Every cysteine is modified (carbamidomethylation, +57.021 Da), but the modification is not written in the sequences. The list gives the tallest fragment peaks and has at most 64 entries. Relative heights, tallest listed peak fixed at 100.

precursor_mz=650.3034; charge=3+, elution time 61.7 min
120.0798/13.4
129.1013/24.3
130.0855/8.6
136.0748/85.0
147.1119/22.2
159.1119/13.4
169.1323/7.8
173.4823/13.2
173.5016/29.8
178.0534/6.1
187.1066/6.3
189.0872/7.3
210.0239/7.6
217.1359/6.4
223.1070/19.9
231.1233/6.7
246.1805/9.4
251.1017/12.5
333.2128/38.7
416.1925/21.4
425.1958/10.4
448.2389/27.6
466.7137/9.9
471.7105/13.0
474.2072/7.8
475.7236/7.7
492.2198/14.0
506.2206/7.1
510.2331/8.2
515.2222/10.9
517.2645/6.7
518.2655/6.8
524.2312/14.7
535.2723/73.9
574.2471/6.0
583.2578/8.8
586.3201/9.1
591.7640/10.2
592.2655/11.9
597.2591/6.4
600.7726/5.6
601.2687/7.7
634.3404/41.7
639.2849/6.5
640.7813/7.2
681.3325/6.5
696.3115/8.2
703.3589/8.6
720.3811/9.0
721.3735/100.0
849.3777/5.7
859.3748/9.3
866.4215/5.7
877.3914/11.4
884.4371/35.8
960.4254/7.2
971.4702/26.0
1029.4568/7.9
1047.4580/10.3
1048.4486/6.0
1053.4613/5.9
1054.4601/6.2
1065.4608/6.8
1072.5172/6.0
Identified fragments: imm(F) 120.0798; y1-18 129.1013; y1-17 130.0855; imm(Y) 136.0748; y1 147.1119; internal SV-28 159.1119; internal SV 187.1066; internal TS 189.0872; internal SY-28 223.1070; y2 246.1805; internal SY 251.1017; y3 333.2128; y4 448.2389; b4-18 492.2198; b4 510.2331; y5-18 517.2645; b9-18^2 524.2312; y5 535.2723; y6 634.3404; b5-18 639.2849; b6-18 696.3115; y7-18 703.3589; y7 721.3735; b7-18 859.3748; y8-18 866.4215; b7 877.3914; y8 884.4371; b8-18 960.4254; y9 971.4702; b9-18 1047.4580; b9-17 1048.4486; b9 1065.4608; y10 1072.5172
Suggested sequence: EDKHFGYTSYSVSN(deam)SVK (prob. 99%)
Modifications: deamidation on N14
Formula: C86H125N21O31
Calculated mass: 1947.8850 Da
Mass error: +1.7 ppm
Matched intensity: 71%
Cleavages seen: 11 of 16
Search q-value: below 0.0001
Observed mass: 1947.888 Da
Order taken from the database: E1-H4, F5-Y7

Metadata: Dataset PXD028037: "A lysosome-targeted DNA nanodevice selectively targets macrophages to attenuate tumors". The sample was prepared from Mus musculus. Protein digestion was performed with trypsin. How were the spectra acquired? On Orbitrap Fusion Lumos, using HCD.